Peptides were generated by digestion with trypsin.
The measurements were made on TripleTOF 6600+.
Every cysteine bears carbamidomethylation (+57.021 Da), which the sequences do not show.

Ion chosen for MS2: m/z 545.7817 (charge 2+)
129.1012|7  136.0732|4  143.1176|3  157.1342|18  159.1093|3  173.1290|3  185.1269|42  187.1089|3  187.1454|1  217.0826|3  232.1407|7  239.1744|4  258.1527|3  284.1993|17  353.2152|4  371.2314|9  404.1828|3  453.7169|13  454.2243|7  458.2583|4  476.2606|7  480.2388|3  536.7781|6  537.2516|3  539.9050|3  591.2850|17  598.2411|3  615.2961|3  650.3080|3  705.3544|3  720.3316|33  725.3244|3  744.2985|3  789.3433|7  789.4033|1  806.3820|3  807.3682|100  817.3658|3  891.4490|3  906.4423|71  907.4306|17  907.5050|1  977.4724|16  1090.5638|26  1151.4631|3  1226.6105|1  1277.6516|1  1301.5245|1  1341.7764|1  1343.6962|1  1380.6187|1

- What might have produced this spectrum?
  LAVSEDMLGR (confident, 99%)

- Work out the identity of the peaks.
  m/z 157.13: a2
m/z 185.13: b2
m/z 187.11: int(VS)
m/z 217.08: int(SE)
m/z 232.14: y2
m/z 284.20: b3
m/z 353.22: b4-H2O
m/z 371.23: b4
m/z 404.18: y7++
m/z 453.72: y8++
m/z 476.26: y4
m/z 480.24: y9-H2O++
m/z 536.78: parent-H2O++
m/z 591.29: y5
m/z 615.30: b6
m/z 720.33: y6
m/z 789.34: y7-H2O
m/z 807.37: y7
m/z 906.44: y8
m/z 977.47: y9

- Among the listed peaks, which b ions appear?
  b2, b3, b4 and b6.

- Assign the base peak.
  The ion y7 gives the peak at m/z 807.3682; it corresponds to the last 7 residues (SEDMLGR), charge 1+.

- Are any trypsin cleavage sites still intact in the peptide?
  None present.